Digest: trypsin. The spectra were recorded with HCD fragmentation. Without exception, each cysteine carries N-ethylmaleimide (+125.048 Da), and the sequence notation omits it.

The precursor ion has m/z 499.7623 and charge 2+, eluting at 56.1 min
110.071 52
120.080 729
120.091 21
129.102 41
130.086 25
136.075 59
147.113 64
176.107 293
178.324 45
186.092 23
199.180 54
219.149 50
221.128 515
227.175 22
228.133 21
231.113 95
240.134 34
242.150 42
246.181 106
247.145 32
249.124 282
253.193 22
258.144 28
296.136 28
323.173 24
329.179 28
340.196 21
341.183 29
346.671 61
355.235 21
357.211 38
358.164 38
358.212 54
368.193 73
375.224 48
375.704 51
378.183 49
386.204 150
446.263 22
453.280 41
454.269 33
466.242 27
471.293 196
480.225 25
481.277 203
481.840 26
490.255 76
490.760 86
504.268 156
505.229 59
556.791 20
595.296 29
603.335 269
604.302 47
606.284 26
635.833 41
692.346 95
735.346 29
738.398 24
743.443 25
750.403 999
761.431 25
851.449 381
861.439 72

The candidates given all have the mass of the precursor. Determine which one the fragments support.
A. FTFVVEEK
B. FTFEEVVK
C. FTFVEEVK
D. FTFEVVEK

Selected: C, FTFVEEVK.

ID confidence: 0.99
Peaks accounted for:
- 120.080: Imm-F
- 129.102: y1-18
- 130.086: y1-17
- 147.113: y1
- 219.149: internal FV-28
- 221.128: a2
- 231.113: b2-18
- 246.181: y2
- 247.145: internal FV
- 249.124: b2
- 357.211: y3-18
- 358.164: internal VEE
- 368.193: a3
- 375.224: y3
- 375.704: y6^2
- 378.183: b3-18
- 490.760: precursor-18^2
- 504.268: y4
- 505.229: internal FVEE
- 603.335: y5
- 750.403: y6
- 851.449: y7